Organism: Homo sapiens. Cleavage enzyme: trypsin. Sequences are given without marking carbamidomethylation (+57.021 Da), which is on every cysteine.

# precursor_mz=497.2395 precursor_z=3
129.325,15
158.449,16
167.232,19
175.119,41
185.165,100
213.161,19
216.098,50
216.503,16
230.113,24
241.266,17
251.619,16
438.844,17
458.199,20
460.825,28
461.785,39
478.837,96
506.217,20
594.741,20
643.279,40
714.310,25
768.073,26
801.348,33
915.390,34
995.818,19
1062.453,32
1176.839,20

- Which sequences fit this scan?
  VITNFNSAHDTDR, probability 0.99

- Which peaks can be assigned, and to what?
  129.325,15 ?
158.449,16 ?
167.232,19 ?
175.119,41 y1
185.165,100 a2
213.161,19 b2
216.098,50 internal-TN
216.503,16 ?
230.113,24 ?
241.266,17 ?
251.619,16 ?
438.844,17 ?
458.199,20 y8++
460.825,28 ?
461.785,39 ?
478.837,96 ?
506.217,20 y4
594.741,20 ?
643.279,40 y5
714.310,25 y6
768.073,26 ?
801.348,33 y7
915.390,34 y8
995.818,19 ?
1062.453,32 y9
1176.839,20 ?